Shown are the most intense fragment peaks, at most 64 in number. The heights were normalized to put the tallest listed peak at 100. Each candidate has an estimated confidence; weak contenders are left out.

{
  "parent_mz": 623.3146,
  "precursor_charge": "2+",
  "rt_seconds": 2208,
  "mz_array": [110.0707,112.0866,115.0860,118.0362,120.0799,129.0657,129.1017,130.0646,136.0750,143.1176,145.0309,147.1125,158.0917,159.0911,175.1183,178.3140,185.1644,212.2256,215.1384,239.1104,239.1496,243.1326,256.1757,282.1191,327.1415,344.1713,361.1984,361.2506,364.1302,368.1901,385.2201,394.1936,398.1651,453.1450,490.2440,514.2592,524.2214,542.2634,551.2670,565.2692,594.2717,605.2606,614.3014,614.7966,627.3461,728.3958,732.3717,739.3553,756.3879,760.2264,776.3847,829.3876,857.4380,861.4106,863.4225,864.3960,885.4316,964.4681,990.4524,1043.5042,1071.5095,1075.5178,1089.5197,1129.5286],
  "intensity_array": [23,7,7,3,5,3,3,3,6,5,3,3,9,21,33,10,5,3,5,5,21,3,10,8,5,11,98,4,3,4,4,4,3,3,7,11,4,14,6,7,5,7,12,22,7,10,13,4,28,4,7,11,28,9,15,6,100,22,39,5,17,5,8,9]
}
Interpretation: VREELEEWR
Estimated confidence: very strong, 99%
Molecular formula: C54H84N16O18 | Calculated mass: 1244.6149 Da | Mass error: -0.2 ppm | Bonds covered: 7 of 8 | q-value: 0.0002 | Measured neutral mass: 1244.615 Da | Order not fixed by the main ion series: V1-R2
Peak identities: 175.1183 -> y1+ | 361.1984 -> y2+ | 490.2440 -> y3+ | 732.3717 -> y5+ | 861.4106 -> y6+ | 990.4524 -> y7+ | 256.1757 -> b2+ | 385.2201 -> b3+ | 514.2592 -> b4+ | 627.3461 -> b5+ | 756.3879 -> b6+ | 885.4316 -> b7+ | 1071.5095 -> b8+ | 158.0917 -> y1-NH3+ | 344.1713 -> y2-NH3+ | 1129.5286 -> y8-NH3+ | 565.2692 -> y8-NH3++ | 239.1496 -> b2-NH3+ | 368.1901 -> b3-NH3+ | 739.3553 -> b6-NH3+ | 728.3958 -> a6+ | 857.4380 -> a7+ | 614.7966 -> p-NH3++ | 215.1384 -> internal EL-CO | 243.1326 -> internal EL | 112.0866 -> Imm-R-NH3 | 159.0911 -> Imm-W

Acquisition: The study covers Yarrowia lipolytica and Rhodotorula toruloides. Conditions of this sample: strain: IFO0880; material: cells; method: label-free data-dependent acquisition, Orbitrap Fusion Lumos. For digestion, trypsin was used. Note that fragmentation was by HCD.